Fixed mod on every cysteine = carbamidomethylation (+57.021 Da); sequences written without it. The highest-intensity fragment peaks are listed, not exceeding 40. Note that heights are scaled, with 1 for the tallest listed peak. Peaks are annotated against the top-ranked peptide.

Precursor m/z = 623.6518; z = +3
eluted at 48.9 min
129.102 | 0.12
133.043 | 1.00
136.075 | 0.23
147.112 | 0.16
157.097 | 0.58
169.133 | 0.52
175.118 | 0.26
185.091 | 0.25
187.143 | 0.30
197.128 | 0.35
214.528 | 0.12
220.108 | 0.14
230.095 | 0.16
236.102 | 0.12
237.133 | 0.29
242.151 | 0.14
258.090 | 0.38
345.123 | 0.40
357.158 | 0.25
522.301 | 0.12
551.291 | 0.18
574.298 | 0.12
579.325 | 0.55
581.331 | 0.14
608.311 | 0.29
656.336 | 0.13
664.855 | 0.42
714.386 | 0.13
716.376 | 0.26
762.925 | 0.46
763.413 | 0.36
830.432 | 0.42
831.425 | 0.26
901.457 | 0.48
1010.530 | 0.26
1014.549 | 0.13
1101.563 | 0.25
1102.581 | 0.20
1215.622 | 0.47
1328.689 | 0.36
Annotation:
- y1+ +R, 175.118
- y4+ +YIA, 522.301
- y5+ +G, 579.325
- y6+ +H, 716.376
- y7+ +N, 830.432
- y8+ +A, 901.457
- y9+ +L, 1014.549
- y10+ +S, 1101.563
- y10++, 551.291
- y11+ +N, 1215.622
- y11++, 608.311
- y12+ +L, 1328.689
- y12++, 664.855
- y13++ +V, 714.386
- y14++ +P, 762.925
- b2+ +SP, 185.091
- b3+ +C, 345.123
- y12-NH3++, 656.336
- a2+, 157.097
- int PV-CO, 169.133
- int PV, 197.128
- int PC-CO, 230.095
- int PC, 258.090
- int CPV, 357.158
- immonium C(cam), 133.043
- immonium Y, 136.075
Hits:
1. SPCPVLNSLANHGYIAR (high, 99%)
Calculated mass: 1867.9363 Da
Precursor error: -1.5 ppm
Matched intensity: 77%
Bonds covered: 13 of 16
Protein: Heme haloperoxidase family profile domain-containing protein (ASPBRDRAFT_192007, A0A1L9UVW2)
Residues: 18-34
Stretches of unproven order: S1-P2, Y14-A16

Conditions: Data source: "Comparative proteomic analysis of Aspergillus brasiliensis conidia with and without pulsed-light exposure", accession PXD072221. Derived from Aspergillus brasiliensis CBS 101740. Sample conditions: strain: CBS 101740; material: conidia; treatment: pulsed light; dose: 1.24 J/cm2. The proteins had been digested by trypsin. Measurements were performed with Q Exactive HF as the instrument.